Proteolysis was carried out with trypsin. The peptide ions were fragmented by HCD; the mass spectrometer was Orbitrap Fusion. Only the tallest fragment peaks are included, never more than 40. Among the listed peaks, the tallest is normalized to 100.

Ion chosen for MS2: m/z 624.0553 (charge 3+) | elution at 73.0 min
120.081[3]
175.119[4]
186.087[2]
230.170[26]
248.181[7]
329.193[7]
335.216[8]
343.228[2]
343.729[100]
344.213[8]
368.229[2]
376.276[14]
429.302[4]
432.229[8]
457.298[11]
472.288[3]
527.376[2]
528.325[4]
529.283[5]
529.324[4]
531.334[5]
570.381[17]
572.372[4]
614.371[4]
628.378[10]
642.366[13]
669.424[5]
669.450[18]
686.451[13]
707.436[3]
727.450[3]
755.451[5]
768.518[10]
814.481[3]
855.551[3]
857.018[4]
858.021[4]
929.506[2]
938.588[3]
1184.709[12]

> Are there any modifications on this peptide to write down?
Yes, as follows: a TMT 6/10/11-plex tag on the N-terminus and a TMT 6/10/11-plex tag on K13.

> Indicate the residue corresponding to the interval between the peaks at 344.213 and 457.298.
The separation is 113.085, consistent with leucine or isoleucine (L/I) at residue mass 113.084.

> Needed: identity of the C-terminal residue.
Lysine, K.

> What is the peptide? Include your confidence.
(tmt)-NILVVSTIDPGRK(tmt)
Certainty: 0.99

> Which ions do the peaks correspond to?
230.170  tag ion
335.216  y4-NH3²⁺
343.729  y4²⁺
344.213  b1
376.276  y1
429.302  a2
457.298  b2
570.381  b3
572.372  y3-NH3
669.424  y4-NH3
669.450  b4
686.451  y4
707.436  y11²⁺
768.518  b5
855.551  b6
938.588  b7-H2O
1184.709  b9

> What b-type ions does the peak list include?
b1, b2, b3, b4, b5, b6 and b9.